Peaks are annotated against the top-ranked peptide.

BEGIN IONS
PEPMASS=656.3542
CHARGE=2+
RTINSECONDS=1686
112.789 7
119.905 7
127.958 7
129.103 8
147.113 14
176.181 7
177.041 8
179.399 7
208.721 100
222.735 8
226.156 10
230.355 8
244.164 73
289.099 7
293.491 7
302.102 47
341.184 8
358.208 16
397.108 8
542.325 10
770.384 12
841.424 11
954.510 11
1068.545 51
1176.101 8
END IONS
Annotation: y1 +K = 147.113; y2 +P = 244.164; y3 +N = 358.208; y5 +AI = 542.325; b7 = 770.384; b8 +A = 841.424; b9 +I = 954.510; b10 +N = 1068.545; y1-H2O = 129.103; y2-H2O = 226.156; y3-NH3 = 341.184
Top candidate: VVNRGEDAINPK (highly likely)
PTMs: none | Chemical formula: C55H94N18O19 | Precursor mass error: -0.3 ppm | Matched intensity: 49% | Protein: Aspartate--tRNA ligase (aspS, A0A3S6QUK1) | Position in protein: 77-88 | Measured neutral mass: 1310.694 Da

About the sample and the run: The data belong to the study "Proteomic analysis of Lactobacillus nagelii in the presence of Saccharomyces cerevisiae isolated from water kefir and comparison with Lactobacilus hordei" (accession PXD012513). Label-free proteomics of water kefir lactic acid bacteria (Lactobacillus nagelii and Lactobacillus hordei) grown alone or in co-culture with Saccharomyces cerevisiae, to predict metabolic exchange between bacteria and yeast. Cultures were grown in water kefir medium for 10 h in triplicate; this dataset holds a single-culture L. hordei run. Experimental condition: organism: Liquorilactobacillus hordei; strain: TMW 1.1822; material: whole culture cells; treatment: none (single culture); time: 10 hour; medium: water kefir medium. Protein cleavage by trypsin. For these measurements the instrument was Q Exactive HF and fragmentation was done by HCD.